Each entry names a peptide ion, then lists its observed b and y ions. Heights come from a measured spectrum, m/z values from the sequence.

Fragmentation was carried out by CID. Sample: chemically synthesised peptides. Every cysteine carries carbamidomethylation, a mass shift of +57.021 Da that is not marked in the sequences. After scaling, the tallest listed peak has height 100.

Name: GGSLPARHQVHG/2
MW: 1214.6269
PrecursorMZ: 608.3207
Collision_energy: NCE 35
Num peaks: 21
213.098 20 y2
312.167 7 y3
315.166 1 b4
412.219 4 b5
440.225 2 y4
451.241 37 y8^2
452.741 10 b9^2
483.256 2 b6
502.275 21 b10^2
507.783 26 y9^2
551.299 10 y10^2
570.805 100 b11^2
577.284 28 y5
579.810 6 y11^2
639.357 8 b7
733.385 3 y6
776.416 9 b8
804.422 4 y7
901.475 40 y8
904.475 18 b9
1003.543 75 b10

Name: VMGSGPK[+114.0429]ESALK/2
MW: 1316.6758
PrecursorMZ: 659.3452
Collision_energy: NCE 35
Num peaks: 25
231.116 5 b2
260.197 3 y2
288.138 3 b3
331.234 3 y3
375.170 5 b4
386.195 2 b7^2
418.266 12 y4
432.191 3 b5
443.753 12 y7^2
472.264 18 y8^2
515.780 15 y9^2
529.244 3 b6
544.291 100 y10^2
547.309 11 y5
586.292 3 b11^2
609.811 38 y11^2
771.382 5 b7
886.499 19 y7
900.424 9 b8
943.521 26 y8
987.456 3 b9
1030.553 7 y9
1058.494 5 b10
1087.574 36 y10
1171.578 10 b11

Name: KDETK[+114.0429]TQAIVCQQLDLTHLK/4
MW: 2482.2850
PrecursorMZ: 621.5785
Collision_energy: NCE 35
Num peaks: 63
199.132 2 y3^2
239.457 1 b5^3
242.810 3 y6^3
244.129 3 b2
260.197 3 y2
306.197 2 y5^2
339.505 2 b8^3
358.682 2 b5^2
363.711 3 y6^2
373.172 6 b3
377.200 2 b9^3
397.256 4 y3
409.206 7 b6^2
410.223 2 b10^3
420.253 3 y7^2
452.243 4 y11^3
463.566 2 b11^3
473.235 21 b7^2
474.219 8 b4
484.282 2 y8^2
489.938 8 y12^3
498.303 8 y4
506.252 6 b12^3
508.754 15 b8^2
513.617 5 y13^3
548.311 4 y9^2
548.939 10 b13^3
556.303 13 y14^3
565.296 18 b9^2
586.633 8 b14^3
589.986 14 y15^3
611.388 11 y5
614.830 4 b10^2
624.976 1 b15^3
628.327 5 y10^2
662.670 3 b16^3
670.698 5 y16^3
677.861 51 y11^2
694.846 9 b11^2
696.353 3 b17^3
704.381 11 y17^3
716.357 10 b5
726.414 30 y6
734.403 27 y12^2
742.039 9 b18^3
747.395 3 y18^3
758.875 5 b12^2
769.922 100 y13^2
779.734 6 b19^3
785.737 19 y19^3
817.405 10 b6
822.904 18 b13^2
833.951 14 y14^2
839.499 18 y7
879.446 3 b14^2
884.475 12 y15^2
936.960 4 b15^2
945.464 2 b7
967.557 4 y8
1016.501 2 b8
1095.616 3 y9
1112.555 1 b18^2
1129.585 1 b9

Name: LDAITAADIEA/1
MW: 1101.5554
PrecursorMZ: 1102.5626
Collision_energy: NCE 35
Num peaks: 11
413.239 2 b4
514.287 2 b5
585.324 10 b6
589.283 3 y6
656.361 18 b7
690.330 8 y7
771.388 59 b8
803.415 1 y8
874.452 1 y9
884.472 100 b9
1013.515 76 b10

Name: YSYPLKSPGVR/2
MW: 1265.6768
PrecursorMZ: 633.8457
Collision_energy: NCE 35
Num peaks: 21
251.103 4 b2
258.150 2 y5^2
322.198 2 y6^2
378.740 3 y7^2
414.166 2 b3
427.266 74 y8^2
428.262 25 y4
497.256 4 b9^2
508.798 70 y9^2
511.219 3 b4
515.294 54 y5
552.314 15 y10^2
624.303 42 b5
643.389 28 y6
752.398 3 b6
756.473 14 y7
839.430 5 b7
853.525 100 y8
1016.589 5 y9
1092.572 3 b10
1103.621 1 y10

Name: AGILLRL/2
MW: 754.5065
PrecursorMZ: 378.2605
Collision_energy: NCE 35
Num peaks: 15
129.066 3 b2
132.102 13 y1
242.150 37 b3
257.689 1 y4^2
288.203 21 y2
312.713 24 b6^2
314.231 56 y5^2
342.742 7 y6^2
355.234 58 b4
401.287 79 y3
468.318 11 b5
514.371 100 y4
624.419 36 b6
627.455 12 y5
684.477 5 y6

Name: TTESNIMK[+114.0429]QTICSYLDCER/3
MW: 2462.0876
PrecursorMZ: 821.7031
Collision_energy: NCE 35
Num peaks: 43
304.162 6 y2
332.145 3 b3
419.177 3 b4
428.187 3 y6^2
464.192 20 y3
471.703 3 y7^2
510.245 2 b8^2
533.220 6 b5
551.718 31 y8^2
574.274 5 b9^2
579.219 55 y4
608.260 18 y9^2
624.798 11 b10^2
646.304 31 b6
658.784 16 y10^2
681.340 25 b11^2
692.303 67 y5
722.813 23 y11^2
761.355 14 b12^2
777.345 16 b7
804.871 22 b13^2
843.882 20 y12^2
855.367 33 y6
886.403 16 b14^2
909.403 50 y13^2
942.399 58 y7
965.945 32 y14^2
1000.459 13 b16^2
1019.483 19 b8
1022.966 14 y15^2
1066.482 51 y16^2
1080.474 5 b17^2
1102.429 100 y8
1131.003 86 y17^2
1144.995 9 b18^2
1147.541 10 b9
1181.527 4 y18^2
1215.513 13 y9
1248.589 6 b10
1316.561 8 y10
1361.673 11 b11
1444.620 2 y11
1521.704 1 b12

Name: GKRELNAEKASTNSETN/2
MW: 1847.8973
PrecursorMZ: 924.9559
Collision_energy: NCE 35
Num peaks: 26
342.225 3 b3
471.267 4 b4
549.307 1 b10^2
584.352 12 b5
592.823 4 b11^2
665.274 3 y6
698.394 25 b6
700.368 19 b13^2
743.884 6 b14^2
752.306 9 y7
769.432 12 b7
808.405 60 b15^2
823.343 16 y8
832.398 9 y15^2
858.929 54 b16^2
898.474 100 b8
951.438 18 y9
1026.569 57 b9
1080.480 13 y10
1097.606 37 b10
1151.517 6 y11
1184.638 9 b11
1265.560 4 y12
1285.686 3 b12
1399.729 3 b13
1615.803 1 b15

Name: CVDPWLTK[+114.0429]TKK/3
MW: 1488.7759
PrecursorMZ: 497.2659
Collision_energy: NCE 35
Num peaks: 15
260.106 6 b2
360.224 3 y5^2
375.133 8 b3
376.255 1 y3
416.766 2 y6^2
472.186 6 b4
509.806 2 y7^2
558.332 49 y8^2
608.295 1 b9^2
615.846 100 y9^2
618.393 3 y4
658.265 1 b5
665.380 4 y10^2
719.441 5 y5
832.525 2 y6

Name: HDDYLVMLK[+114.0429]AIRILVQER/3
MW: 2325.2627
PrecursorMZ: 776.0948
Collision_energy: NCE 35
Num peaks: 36
253.093 13 b2
304.162 2 y2
322.637 3 b5^2
368.120 19 b3
372.172 2 b6^2
432.220 4 y3
457.283 3 y7^2
494.234 4 b8^2
513.825 7 y8^2
531.183 16 b4
549.343 9 y9^2
615.303 2 b9^2
644.373 24 y5
650.821 5 b10^2
670.412 11 y10^2
707.363 4 b11^2
726.954 22 y11^2
743.336 24 b6
757.457 37 y6
785.414 3 b12^2
792.474 44 y12^2
841.956 91 b13^2
874.376 7 b7
898.498 72 b14^2
913.558 4 y7
948.032 10 b15^2
980.082 100 y15^2
987.460 6 b8
1012.062 5 b16^2
1026.642 2 y8
1037.596 93 y16^2
1076.583 10 b17^2
1095.109 66 y17^2
1097.679 3 y9
1229.598 2 b9
1300.635 1 b10

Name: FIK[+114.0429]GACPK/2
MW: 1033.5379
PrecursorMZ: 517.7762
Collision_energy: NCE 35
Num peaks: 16
244.166 16 y2
261.160 25 b2
316.182 5 b5^2
387.700 90 y6^2
396.197 5 b6^2
404.196 19 y3
444.723 27 b7^2
475.233 9 y4
503.298 80 b3
532.255 100 y5
560.319 5 b4
631.356 11 b5
774.393 94 y6
791.387 16 b6
887.477 2 y7
888.440 4 b7

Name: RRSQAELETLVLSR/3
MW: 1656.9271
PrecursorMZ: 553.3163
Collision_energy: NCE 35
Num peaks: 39
157.108 1 b2^2
175.119 14 y1
200.624 9 b3^2
262.151 12 y2
264.654 7 b4^2
294.197 1 y5^2
300.172 13 b5^2
313.210 4 b2
344.721 3 y6^2
364.694 81 b6^2
375.235 33 y3
400.242 4 b3
409.243 15 y7^2
421.236 29 b7^2
474.303 67 y4
485.757 71 b8^2
528.300 21 b4
530.306 4 y9^2
536.281 59 b9^2
565.824 3 y10^2
587.388 45 y5
592.823 45 b10^2
599.337 4 b5
629.854 5 y11^2
642.357 100 b11^2
673.370 1 y12^2
688.435 90 y6
698.899 54 b12^2
728.380 15 b6
742.415 42 b13^2
751.420 29 y13^2
817.478 40 y7
841.464 2 b7
930.562 37 y8
970.506 1 b8
1059.604 5 y9
1130.642 4 y10
1258.700 3 y11
1345.732 2 y12